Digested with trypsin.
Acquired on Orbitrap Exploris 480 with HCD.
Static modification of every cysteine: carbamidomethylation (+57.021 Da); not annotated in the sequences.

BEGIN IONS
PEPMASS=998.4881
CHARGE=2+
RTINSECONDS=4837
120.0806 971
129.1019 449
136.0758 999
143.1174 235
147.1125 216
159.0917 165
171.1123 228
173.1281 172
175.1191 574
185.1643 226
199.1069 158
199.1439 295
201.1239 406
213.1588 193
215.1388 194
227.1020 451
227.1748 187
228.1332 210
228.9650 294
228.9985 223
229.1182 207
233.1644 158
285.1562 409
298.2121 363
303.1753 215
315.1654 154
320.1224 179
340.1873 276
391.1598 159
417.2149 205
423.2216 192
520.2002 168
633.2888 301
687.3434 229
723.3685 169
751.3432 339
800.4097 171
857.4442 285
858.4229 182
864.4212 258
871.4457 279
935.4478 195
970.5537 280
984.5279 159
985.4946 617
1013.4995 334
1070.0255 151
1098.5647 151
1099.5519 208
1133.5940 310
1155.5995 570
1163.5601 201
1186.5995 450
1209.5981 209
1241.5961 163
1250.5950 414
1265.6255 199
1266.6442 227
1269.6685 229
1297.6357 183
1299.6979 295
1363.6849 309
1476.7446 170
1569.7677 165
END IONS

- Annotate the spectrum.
  175.1191: y(1), 751.3432: y(7), 864.4212: y(8), 935.4478: y(9), 1163.5601: y(11), 1250.5950: y(12), 1363.6849: y(13), 1476.7446: y(14), 320.1224: b(3), 391.1598: b(4), 520.2002: b(5), 633.2888: b(6), 687.3434: y(7)-CH4SO, 1186.5995: y(12)-CH4SO, 298.2121: int LAI, 315.1654: int AGSV, 120.0806: imm. F

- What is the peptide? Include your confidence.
  DGFAELISDLAIAGSVM[Oxidation]DR (near certain, 99%)

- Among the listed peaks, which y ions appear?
  y1, y7, y8, y9, y11, y12, y13 and y14.